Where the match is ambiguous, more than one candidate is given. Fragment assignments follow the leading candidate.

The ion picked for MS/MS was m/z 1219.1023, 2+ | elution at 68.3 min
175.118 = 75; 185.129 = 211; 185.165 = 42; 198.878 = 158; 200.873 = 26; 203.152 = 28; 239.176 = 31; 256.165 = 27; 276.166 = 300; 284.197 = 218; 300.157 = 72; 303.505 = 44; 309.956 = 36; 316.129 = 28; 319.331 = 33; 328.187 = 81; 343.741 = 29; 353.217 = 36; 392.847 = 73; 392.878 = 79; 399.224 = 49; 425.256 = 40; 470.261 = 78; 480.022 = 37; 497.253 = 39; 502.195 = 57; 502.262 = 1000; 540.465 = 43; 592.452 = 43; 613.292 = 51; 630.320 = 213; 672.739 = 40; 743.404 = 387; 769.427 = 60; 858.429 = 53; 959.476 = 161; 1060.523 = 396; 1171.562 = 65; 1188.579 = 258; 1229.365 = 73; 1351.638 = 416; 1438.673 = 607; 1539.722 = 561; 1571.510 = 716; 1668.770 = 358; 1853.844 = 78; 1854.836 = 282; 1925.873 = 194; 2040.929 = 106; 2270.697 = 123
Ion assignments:
mz,ion
175.12,y1
276.17,y2
502.26,y4
630.32,y5
743.40,y6
858.43,y7
959.48,y8
1060.52,y9
1188.58,y10
1351.64,y11
1438.67,y12
1539.72,y13
1668.77,y14
1854.84,y15
1925.87,y16
2040.93,y17
185.13,b2
284.20,b3
769.43,b7
613.29,y5-NH3
1171.56,y10-NH3
300.16,int. LDA
316.13,int. WE
328.19,int. VLD
399.22,int. AVLD
502.20,int. DAWE
Hits:
1) LAVLDAWETSYQTTDLQPETR (confidence 99%)
Cleavages seen: 18 of 20
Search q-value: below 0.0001
Protein: Titin (A0A5K4F423)
Taxon: Schistosoma mansoni

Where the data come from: The sample was obtained from Schistosoma mansoni. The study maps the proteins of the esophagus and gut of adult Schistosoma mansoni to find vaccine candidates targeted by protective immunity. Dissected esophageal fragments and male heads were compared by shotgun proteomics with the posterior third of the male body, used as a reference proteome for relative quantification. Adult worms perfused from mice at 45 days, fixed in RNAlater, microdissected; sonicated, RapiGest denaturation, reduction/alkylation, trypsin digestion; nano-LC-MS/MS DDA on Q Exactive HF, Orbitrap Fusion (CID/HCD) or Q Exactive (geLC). Sample conditions: material: esophageal fragment; time: adult, 45 days after mouse infection. Enzyme: trypsin.